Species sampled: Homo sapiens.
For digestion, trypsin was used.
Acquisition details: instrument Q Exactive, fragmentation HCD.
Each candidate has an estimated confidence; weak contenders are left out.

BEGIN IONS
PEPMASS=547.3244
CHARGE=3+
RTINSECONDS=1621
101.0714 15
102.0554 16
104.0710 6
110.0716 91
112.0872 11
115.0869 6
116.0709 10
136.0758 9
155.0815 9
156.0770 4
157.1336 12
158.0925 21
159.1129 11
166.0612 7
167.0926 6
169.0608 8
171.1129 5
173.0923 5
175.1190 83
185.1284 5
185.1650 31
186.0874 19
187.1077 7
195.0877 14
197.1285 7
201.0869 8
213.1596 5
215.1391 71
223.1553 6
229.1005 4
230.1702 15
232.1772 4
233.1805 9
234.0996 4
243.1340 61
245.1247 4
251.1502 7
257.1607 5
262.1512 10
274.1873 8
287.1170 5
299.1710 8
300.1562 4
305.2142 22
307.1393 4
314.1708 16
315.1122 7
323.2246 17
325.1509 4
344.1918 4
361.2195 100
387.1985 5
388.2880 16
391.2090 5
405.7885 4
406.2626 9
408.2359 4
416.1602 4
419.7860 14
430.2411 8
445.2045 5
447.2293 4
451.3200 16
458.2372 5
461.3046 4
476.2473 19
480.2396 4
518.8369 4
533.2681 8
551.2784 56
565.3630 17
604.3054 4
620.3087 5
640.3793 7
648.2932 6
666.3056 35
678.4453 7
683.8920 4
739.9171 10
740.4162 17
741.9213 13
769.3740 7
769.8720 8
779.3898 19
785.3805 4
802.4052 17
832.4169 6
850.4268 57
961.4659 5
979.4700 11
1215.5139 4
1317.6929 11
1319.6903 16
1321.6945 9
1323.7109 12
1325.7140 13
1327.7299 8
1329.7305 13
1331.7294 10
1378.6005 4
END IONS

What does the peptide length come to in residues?
9 residues long.

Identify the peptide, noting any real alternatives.
[TMTpro]-TK[TMTpro]PTQN[Deamidated]SVR
Chance of being right: 99%

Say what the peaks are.
101.0714 imm Q | 112.0872 imm R-NH3 | 158.0925 y1-NH3 | 175.1190 y1 | 257.1607 y2-NH3 | 274.1873 y2 | 305.2142 cleaved tag | 344.1918 y3-NH3 | 361.2195 y3 | 406.2626 b1 | 419.7860 b2++ | 458.2372 y4-H2O | 476.2473 y4 | 518.8369 b4++ | 604.3054 y5 | 640.3793 b6++ | 683.8920 b7++ | 785.3805 y7-NH3 | 802.4052 y7

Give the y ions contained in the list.
y1, y2, y3, y4, y5 and y7.

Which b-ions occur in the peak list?
b1, b2, b4, b6 and b7.

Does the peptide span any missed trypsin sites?
No missed sites.

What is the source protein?
CTP synthase 1 (CTPS1, P17812), residues 194 to 202 (shared; other genes: 1).